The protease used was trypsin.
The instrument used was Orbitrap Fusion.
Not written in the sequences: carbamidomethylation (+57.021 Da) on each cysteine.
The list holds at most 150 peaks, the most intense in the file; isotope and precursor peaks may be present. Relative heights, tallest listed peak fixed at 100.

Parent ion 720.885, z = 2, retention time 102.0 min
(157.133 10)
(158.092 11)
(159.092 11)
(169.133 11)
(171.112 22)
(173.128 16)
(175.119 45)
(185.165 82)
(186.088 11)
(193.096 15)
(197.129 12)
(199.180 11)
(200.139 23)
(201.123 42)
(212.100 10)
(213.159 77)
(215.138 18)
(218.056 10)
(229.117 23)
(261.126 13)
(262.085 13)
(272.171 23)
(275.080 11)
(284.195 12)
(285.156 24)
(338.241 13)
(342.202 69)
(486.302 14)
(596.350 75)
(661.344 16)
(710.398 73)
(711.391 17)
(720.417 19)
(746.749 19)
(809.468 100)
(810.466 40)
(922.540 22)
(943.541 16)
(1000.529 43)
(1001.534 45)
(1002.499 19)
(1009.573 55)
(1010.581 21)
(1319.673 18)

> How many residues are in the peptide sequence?
Residue count: 14.

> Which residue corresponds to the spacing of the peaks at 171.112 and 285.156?
With a residue mass of 114.043, asparagine (N) matches the gap of 114.044.

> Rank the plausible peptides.
GLNM(+15.99)SIVNPGGLPR
Conf.: 99%

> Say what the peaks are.
809.468 is y(8) | 596.350 is y(6) | 710.398 is y(7) | 1009.573 is y(10) | 175.119 is y(1) | 810.466 is y(8) isotope | 285.156 is b(3) | 272.171 is y(2) | 171.112 is b(2) | 922.540 is y(9) | 1010.581 is y(10) isotope | 158.092 is y(1)-NH3

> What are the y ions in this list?
y1, y2, y6, y7, y8, y9 and y10.

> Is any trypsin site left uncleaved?
None were missed.

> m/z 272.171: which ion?
At m/z 272.171: y(2), corresponding to the last 2 residues (PR), charge 1+.

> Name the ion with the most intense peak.
The peak at m/z 809.468 is y(8): the last 8 residues (VNPGGLPR), charge 1+.